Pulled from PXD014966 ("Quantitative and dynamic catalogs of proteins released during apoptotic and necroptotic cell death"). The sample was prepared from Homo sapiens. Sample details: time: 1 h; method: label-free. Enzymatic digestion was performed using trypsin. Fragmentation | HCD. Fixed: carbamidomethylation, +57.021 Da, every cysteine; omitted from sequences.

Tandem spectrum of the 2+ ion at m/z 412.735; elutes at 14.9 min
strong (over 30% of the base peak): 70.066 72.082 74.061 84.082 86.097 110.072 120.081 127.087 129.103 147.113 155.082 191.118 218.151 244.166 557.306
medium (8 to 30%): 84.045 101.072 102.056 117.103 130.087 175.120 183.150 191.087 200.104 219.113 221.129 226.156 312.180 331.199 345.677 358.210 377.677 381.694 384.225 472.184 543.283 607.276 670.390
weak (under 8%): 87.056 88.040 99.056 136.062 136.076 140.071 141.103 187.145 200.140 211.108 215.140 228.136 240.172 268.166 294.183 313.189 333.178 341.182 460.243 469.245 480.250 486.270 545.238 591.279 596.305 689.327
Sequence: GPLAQNPK (secure)
Modifications: none | Elemental formula: C36H61N11O11 | Calculated monoisotopic mass: 823.4552 Da | Matched intensity: 56% | Backbone bonds with an ion: 7 of 7 | Measured neutral mass: 823.455 Da | Order not fixed by the main ion series: none
Annotation:
147.113 y1+
244.166 y2+
358.210 y3+
486.270 y4+
557.306 y5+
670.390 y6+
384.225 y7++
155.082 b2+
268.166 b3+
129.103 y1-H2O+
130.087 y1-NH3+
226.156 y2-H2O+
341.182 y3-NH3+
469.245 y4-NH3+
127.087 a2+
240.172 a3+
200.104 int. AQ
313.189 int. LAQ
70.066 immonium P
84.045 immonium Q-NH3
84.082 immonium K-NH3
86.097 immonium L/I
87.056 immonium N
101.072 immonium Q